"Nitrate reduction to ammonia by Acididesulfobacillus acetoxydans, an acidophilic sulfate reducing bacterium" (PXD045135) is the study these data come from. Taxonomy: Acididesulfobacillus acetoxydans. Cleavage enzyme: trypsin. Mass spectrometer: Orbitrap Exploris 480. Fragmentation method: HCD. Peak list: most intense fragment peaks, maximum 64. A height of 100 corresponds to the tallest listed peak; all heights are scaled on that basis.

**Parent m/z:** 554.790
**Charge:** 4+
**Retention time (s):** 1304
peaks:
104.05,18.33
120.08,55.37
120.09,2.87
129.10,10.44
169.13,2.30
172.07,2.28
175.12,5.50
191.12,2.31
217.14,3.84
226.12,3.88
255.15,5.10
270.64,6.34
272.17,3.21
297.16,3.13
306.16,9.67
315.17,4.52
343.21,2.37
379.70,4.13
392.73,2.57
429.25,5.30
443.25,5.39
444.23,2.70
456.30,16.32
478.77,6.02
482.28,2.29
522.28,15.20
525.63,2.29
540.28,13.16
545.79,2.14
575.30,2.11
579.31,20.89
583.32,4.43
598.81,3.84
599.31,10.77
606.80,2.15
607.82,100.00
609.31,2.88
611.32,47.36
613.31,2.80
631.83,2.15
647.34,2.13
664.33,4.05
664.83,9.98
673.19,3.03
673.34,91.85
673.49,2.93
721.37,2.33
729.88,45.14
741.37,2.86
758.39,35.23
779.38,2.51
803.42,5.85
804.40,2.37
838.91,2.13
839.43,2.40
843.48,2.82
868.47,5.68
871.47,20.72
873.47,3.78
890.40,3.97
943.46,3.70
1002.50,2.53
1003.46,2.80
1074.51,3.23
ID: KGEPQAFLMGNSATGRDLAPR (99%)
Modified residues: none
Elemental formula: C94H154N30O30S
Monoisotopic mass: 2215.1168 Da
Protein match: Electron transfer flavoprotein subunit alpha (DEACI_0460, A0A8S0WVS4)
Location: 88-108
Protein's organism: Acididesulfobacillus acetoxydans
Annotation:
104.05	imm(M)
120.08	imm(F)
172.07	internal-GN
175.12	y1
226.12	internal-PQ
255.15	y2-NH3
270.64	b5^2+
272.17	y2
297.16	b3-H2O
306.16	b6^2+
315.17	b3
343.21	y3
379.70	b7^2+
392.73	y7^2+
443.25	y8^2+
444.23	internal-PQAF
456.30	y4
478.77	y9^2+
522.28	y10^2+
540.28	b5
579.31	y11^2+
583.32	a6
598.81	y12-H2O^2+
599.31	y12-NH3^2+
607.82	y12^2+
611.32	b6
664.33	y13-H2O^2+
664.83	y13-NH3^2+
673.34	y13^2+
721.37	y14-NH3^2+
729.88	y14^2+
758.39	b7
803.42	y15^2+
843.48	a8
868.47	y8-NH3
871.47	b8